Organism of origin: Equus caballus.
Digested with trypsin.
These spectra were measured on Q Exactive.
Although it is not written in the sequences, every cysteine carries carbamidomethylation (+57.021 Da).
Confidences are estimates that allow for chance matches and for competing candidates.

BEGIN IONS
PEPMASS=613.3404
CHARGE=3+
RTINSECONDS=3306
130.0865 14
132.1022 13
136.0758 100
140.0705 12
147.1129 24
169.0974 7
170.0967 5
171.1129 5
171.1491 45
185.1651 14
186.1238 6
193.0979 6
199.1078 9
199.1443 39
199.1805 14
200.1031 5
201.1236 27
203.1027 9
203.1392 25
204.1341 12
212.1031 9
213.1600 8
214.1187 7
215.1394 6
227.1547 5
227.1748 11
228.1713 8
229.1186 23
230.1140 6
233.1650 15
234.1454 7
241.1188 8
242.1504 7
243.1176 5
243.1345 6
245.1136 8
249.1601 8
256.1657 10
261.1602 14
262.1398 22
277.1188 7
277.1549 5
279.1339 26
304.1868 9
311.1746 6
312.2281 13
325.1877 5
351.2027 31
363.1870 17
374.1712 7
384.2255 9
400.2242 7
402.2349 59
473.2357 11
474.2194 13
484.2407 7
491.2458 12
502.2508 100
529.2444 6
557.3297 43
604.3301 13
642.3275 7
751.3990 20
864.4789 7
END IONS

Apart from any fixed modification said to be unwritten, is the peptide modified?
None to report.

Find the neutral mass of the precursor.
Evaluating 3 × (m/z − 1.00728) gives 1836.999 Da.

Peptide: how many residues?
The peptide is 17 residues long.

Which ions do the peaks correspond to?
y1-NH3 130.0865; imm(Y) 136.0758; y1 147.1129; a2 171.1491; b2 199.1443; y2-NH3 245.1136; y2 262.1398; b3 312.2281; y3 363.1870; y4-H2O 473.2357; y4-NH3 474.2194; y4 491.2458; y5 604.3301; y6 751.3990; y7 864.4789

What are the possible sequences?
VVLVGAQSGYLFIQTDK (99%)

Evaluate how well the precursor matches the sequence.
Error +0.4 ppm vs. calculated m/z 613.3401.